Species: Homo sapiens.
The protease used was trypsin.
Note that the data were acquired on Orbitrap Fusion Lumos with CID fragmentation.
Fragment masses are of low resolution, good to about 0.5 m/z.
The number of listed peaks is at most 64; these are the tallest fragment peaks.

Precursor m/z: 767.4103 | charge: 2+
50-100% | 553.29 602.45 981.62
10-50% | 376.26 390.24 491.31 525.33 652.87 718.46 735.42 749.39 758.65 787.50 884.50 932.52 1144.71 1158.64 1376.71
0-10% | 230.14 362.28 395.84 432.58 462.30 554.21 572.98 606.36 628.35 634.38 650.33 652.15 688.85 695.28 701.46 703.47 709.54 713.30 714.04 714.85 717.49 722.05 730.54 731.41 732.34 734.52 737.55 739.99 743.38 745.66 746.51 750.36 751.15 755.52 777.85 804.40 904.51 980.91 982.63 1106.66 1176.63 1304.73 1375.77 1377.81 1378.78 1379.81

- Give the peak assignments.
  376.26 = y1; 602.45 = y3; 730.54 = y4; 787.50 = y5; 884.50 = y6; 981.62 = y7; 491.31 = y7(2+); 1144.71 = y8; 572.98 = y8(2+); 390.24 = b1; 553.29 = b2; 650.33 = b3; 804.40 = b5; 932.52 = b6; 1158.64 = b8; 362.28 = a1; 525.33 = a2; 904.51 = a6; 758.65 = parent-H2O(2+); 554.21 = b2 isotope; 982.63 = y7 isotope

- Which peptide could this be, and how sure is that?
  [+229.1629]-C[+57.0215]YPPGQPEK[+229.1629] 99%

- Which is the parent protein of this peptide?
  Isoform 2 of UDP-N-acetylglucosamine transferase subunit ALG13 (ALG13, Q9NP73-2), residues 144 to 152.

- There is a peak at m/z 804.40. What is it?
  It is b5 at m/z 804.40: the first 5 residues (CYPPG), charge 1+.